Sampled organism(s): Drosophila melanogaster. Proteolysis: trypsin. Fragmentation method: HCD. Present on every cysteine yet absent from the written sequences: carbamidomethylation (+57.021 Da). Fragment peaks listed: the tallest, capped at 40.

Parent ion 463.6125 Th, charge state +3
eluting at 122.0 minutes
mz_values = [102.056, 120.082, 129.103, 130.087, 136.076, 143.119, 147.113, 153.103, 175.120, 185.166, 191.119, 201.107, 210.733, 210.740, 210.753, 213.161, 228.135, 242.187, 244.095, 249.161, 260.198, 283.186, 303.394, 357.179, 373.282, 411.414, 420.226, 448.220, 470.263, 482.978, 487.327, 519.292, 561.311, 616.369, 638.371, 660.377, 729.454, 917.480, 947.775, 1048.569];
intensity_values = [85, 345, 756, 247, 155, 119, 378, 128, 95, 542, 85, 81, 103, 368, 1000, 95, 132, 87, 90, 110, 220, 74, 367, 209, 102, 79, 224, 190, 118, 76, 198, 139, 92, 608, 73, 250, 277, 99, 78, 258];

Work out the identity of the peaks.
147.113 y1 +K; 260.198 y2 +I; 373.282 y3 +L; 487.327 y4 +N; 616.369 y5 +E; 729.454 y6 +L; 1048.569 y9 +DGF; 638.371 y11++ +VK; 213.161 b2 +LV; 660.377 b6; 129.103 y1-H2O; 130.087 y1-NH3; 242.187 y2-H2O; 185.166 a2; 228.135 int. NL; 244.095 int. EN; 357.179 int. LEN; 448.220 int. KDGF; 470.263 int. LENL; 102.056 imm E; 120.082 imm F

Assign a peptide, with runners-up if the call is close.
LVKDGFLENLIK
Confidence: 99%

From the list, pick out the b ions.
b2 and b6.

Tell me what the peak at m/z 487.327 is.
m/z 487.327 is y4: the last 4 residues (NLIK), charge 1+.